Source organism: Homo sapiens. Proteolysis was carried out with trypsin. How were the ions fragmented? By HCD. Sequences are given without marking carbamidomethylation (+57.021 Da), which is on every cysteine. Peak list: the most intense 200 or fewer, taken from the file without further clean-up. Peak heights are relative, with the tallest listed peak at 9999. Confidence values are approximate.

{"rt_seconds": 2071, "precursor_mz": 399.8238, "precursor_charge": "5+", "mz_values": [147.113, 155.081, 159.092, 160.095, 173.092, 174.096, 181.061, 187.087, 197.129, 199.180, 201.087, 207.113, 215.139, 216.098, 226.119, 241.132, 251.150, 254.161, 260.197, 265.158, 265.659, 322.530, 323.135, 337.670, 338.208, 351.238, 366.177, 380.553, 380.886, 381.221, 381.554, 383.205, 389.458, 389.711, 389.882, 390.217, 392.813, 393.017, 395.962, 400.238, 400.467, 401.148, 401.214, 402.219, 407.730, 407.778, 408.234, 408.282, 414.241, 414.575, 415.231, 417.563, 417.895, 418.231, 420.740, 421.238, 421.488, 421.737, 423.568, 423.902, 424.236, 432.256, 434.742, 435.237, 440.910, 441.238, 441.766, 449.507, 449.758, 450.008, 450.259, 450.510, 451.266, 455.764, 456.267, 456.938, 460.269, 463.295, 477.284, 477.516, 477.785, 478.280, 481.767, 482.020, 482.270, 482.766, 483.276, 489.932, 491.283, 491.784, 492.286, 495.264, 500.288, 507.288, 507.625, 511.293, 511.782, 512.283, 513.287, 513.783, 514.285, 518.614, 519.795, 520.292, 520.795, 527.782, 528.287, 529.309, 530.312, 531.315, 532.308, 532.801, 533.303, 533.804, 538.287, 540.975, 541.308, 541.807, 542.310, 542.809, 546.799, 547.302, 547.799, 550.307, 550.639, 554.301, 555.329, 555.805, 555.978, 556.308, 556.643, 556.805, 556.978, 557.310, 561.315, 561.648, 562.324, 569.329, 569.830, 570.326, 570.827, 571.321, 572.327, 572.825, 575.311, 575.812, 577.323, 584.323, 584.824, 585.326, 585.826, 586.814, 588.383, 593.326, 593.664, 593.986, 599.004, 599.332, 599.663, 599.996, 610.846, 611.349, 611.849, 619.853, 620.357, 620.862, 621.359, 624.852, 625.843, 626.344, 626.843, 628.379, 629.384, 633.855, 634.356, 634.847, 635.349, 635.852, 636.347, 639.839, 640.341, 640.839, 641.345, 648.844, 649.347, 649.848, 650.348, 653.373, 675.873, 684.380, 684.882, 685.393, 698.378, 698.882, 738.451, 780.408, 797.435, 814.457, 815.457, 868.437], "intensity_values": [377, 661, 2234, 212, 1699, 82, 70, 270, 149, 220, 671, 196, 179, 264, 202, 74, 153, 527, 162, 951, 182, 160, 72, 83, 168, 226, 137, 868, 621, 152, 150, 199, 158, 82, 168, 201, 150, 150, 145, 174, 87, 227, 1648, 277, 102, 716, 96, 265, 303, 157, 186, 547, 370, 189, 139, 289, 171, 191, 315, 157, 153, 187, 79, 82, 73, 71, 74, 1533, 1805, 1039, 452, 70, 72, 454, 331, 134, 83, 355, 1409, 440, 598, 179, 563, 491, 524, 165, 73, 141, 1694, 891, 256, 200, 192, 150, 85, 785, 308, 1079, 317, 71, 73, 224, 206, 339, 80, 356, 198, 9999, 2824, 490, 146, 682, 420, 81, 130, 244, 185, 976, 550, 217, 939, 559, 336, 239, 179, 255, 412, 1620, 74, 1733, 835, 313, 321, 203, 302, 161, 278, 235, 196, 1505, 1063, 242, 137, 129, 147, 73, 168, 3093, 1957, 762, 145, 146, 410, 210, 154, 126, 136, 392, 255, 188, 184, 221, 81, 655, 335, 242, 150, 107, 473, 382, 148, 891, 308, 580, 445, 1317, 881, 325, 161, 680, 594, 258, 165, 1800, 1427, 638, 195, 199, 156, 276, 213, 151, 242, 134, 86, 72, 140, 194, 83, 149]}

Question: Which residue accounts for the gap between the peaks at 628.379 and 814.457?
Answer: The step is 186.078; tryptophan (W) has residue mass 186.079 and matches it.

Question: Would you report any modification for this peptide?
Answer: Nope.

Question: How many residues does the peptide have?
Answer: Number of residues: 17.

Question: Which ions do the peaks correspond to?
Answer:
| m/z | ion |
|---|---|
| 147.113 | y1 |
| 159.092 | immonium W |
| 160.095 | immonium W 13C |
| 173.092 | a2 |
| 174.096 | a2 13C |
| 201.087 | b2 |
| 265.158 | y4^2 |
| 265.659 | y4^2 13C |
| 383.205 | internal WVP |
| 407.730 | y6^2 |
| 408.234 | y6^2 13C |
| 415.231 | y3-NH3 |
| 432.256 | y3 |
| 482.270 | internal VPRE |
| 483.276 | internal VPRE 13C |
| 511.293 | y4-H2O |
| 512.283 | y4-NH3 |
| 513.287 | y4-NH3 13C |
| 529.309 | y4 |
| 530.312 | y4 13C |
| 531.315 | y4 13C2 |
| 546.799 | b10-H2O^2 |
| 547.302 | b10-H2O^2 13C |
| 547.799 | b10-H2O^2 13C2 |
| 555.805 | b10^2 |
| 556.308 | b10^2 13C |
| 556.805 | b10^2 13C2 |
| 557.310 | b10^2 13C3 |
| 561.315 | y14^3 |
| 561.648 | y14^3 13C |
| 599.004 | y15^3 |
| 611.349 | y5-NH3 |
| 624.852 | y10-H2O^2 |
| 628.379 | y5 |
| 629.384 | y5 13C |
| 633.855 | y10^2 |
| 634.356 | y10^2 13C |
| 675.873 | y11-NH3^2 |
| 684.380 | y11^2 |
| 684.882 | y11^2 13C |
| 797.435 | y6-NH3 |
| 814.457 | y6 |
| 815.457 | y6 13C |

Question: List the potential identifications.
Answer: AELARSTRPQAWVPREK
Assignment confidence: 99%

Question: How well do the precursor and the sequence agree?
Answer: Computed m/z 399.8235, giving +0.8 ppm error.

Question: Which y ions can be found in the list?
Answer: y1, y3, y4, y5, y6, y10, y11, y14 and y15.